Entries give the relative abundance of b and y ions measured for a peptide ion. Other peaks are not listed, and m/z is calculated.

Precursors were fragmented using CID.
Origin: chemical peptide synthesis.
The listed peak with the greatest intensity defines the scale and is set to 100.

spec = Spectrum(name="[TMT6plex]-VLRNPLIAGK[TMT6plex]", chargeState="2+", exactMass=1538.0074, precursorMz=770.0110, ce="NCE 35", ms2=[(329.239,65,"b1"),(376.276,56,"y1"),(414.281,2,"y6²⁺"),(433.297,50,"y2"),(442.323,14,"b2"),(461.805,3,"b6²⁺"),(504.334,97,"y3"),(518.347,11,"b7²⁺"),(549.353,18,"y8²⁺"),(553.866,5,"b8²⁺"),(582.377,9,"b9²⁺"),(598.424,34,"b3"),(605.895,10,"y9²⁺"),(617.418,26,"y4"),(712.467,45,"b4"),(730.502,9,"y5"),(809.519,6,"b5"),(827.555,100,"y6"),(922.604,14,"b6"),(941.598,34,"y7"),(1035.688,58,"b7"),(1097.699,7,"y8"),(1106.725,41,"b8"),(1163.746,32,"b9"),(1210.783,51,"y9")])

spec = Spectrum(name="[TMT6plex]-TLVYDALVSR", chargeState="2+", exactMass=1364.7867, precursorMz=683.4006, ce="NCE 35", ms2=[(262.151,2,"y2"),(330.687,1,"y6²⁺"),(331.218,12,"b1"),(361.219,2,"y3"),(412.219,1,"y7²⁺"),(444.302,19,"b2"),(474.303,2,"y4"),(543.370,22,"b3"),(545.341,100,"y5"),(660.367,8,"y6"),(706.434,7,"b4"),(821.461,87,"b5"),(823.431,30,"y7"),(892.498,20,"b6"),(922.499,15,"y8"),(1005.582,15,"b7"),(1035.583,14,"y9"),(1104.650,8,"b8"),(1191.682,5,"b9")])

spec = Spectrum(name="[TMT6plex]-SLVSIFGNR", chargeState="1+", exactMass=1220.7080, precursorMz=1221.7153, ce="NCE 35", ms2=[(430.286,27,"b2"),(493.252,7,"y4"),(529.355,54,"b3"),(606.336,5,"y5"),(616.387,63,"b4"),(693.368,9,"y6"),(729.471,63,"b5"),(792.436,8,"y7"),(876.539,67,"b6"),(905.520,10,"y8"),(933.561,34,"b7"),(1047.604,100,"b8")])

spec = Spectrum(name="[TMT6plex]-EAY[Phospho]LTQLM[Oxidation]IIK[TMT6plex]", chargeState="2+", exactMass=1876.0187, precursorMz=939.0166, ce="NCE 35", ms2=[(359.213,32,"b1"),(376.276,100,"y1"),(430.250,16,"b2"),(489.360,58,"y2"),(602.444,40,"y3"),(602.880,11,"y8²⁺"),(673.280,30,"b3"),(749.479,30,"y4"),(759.914,4,"y10²⁺"),(786.364,40,"b4"),(862.563,39,"y5"),(887.411,16,"b5"),(990.622,22,"y6"),(1015.470,38,"b6"),(1091.670,33,"y7"),(1128.554,58,"b7"),(1204.754,16,"y8"),(1275.589,22,"b8"),(1388.673,31,"b9"),(1447.783,8,"y9"),(1501.757,56,"b10"),(1518.820,25,"y10")])

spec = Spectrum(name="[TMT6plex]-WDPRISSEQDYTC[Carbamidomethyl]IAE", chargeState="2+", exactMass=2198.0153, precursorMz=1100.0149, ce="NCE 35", ms2=[(416.250,4,"b1"),(531.276,96,"b2"),(628.329,2,"b3"),(722.357,6,"b10²⁺"),(756.323,2,"y6"),(784.430,2,"b4"),(786.354,2,"y13²⁺"),(803.889,2,"b11²⁺"),(834.880,2,"y14²⁺"),(854.412,3,"b12²⁺"),(871.350,1,"y7"),(897.514,2,"b5"),(934.428,7,"b13²⁺"),(984.546,3,"b6"),(990.970,9,"b14²⁺"),(999.409,7,"y8"),(1026.488,9,"b15²⁺"),(1071.578,4,"b7"),(1200.621,2,"b8"),(1443.707,5,"b10"),(1668.753,100,"y14")])

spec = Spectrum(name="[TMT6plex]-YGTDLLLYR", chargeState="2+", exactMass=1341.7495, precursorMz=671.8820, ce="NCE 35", ms2=[(338.182,6,"y2"),(339.221,1,"y5²⁺"),(393.234,12,"b1"),(450.255,5,"b2"),(451.266,7,"y3"),(475.769,3,"y8²⁺"),(551.303,4,"b3"),(564.350,4,"y4"),(666.330,100,"b4"),(677.434,79,"y5"),(779.414,20,"b5"),(792.461,3,"y6"),(892.498,38,"b6"),(893.509,24,"y7"),(950.531,26,"y8"),(1005.582,36,"b7"),(1168.645,18,"b8")])

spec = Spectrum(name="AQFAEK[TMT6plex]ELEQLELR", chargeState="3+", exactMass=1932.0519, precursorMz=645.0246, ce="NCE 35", ms2=[(200.103,4,"b2"),(288.203,10,"y2"),(347.171,4,"b3"),(394.219,4,"y6²⁺"),(417.246,16,"y3"),(418.208,8,"b4"),(452.758,8,"b6²⁺"),(515.282,6,"y8²⁺"),(517.279,31,"b7²⁺"),(530.330,20,"y4"),(547.251,10,"b5"),(573.821,71,"b8²⁺"),(638.343,39,"b9²⁺"),(658.388,25,"y5"),(693.911,27,"y9²⁺"),(702.372,18,"b10²⁺"),(758.433,16,"y10²⁺"),(758.914,57,"b11²⁺"),(787.431,51,"y6"),(793.951,39,"y11²⁺"),(823.435,24,"b12²⁺"),(867.485,100,"y12²⁺"),(879.977,35,"b13²⁺"),(900.515,29,"y7"),(931.515,4,"y13²⁺"),(1029.557,10,"y8"),(1033.552,2,"b7"),(1146.636,2,"b8")])

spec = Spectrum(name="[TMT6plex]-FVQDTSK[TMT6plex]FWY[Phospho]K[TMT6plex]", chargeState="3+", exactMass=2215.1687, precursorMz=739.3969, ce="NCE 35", ms2=[(376.276,7,"y1"),(377.239,9,"b1"),(476.307,6,"b2"),(476.730,2,"y4²⁺"),(604.366,13,"b3"),(619.305,12,"y2"),(632.869,26,"b7²⁺"),(655.359,7,"y5²⁺"),(698.875,9,"y6²⁺"),(706.403,100,"b8²⁺"),(719.393,44,"b4"),(749.399,32,"y7²⁺"),(799.443,5,"b9²⁺"),(805.385,14,"y3"),(806.912,8,"y8²⁺"),(820.440,4,"b5"),(870.942,3,"y9²⁺"),(907.472,3,"b6"),(920.476,13,"y10²⁺"),(952.453,17,"y4")])

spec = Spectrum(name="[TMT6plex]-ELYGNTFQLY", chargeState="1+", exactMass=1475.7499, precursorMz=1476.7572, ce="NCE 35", ms2=[(472.297,6,"b2"),(635.360,15,"b3"),(692.382,7,"b4"),(806.425,20,"b5"),(907.472,21,"b6"),(1005.468,2,"y8"),(1054.541,31,"b7"),(1118.552,3,"y9"),(1182.599,100,"b8"),(1295.683,96,"b9")])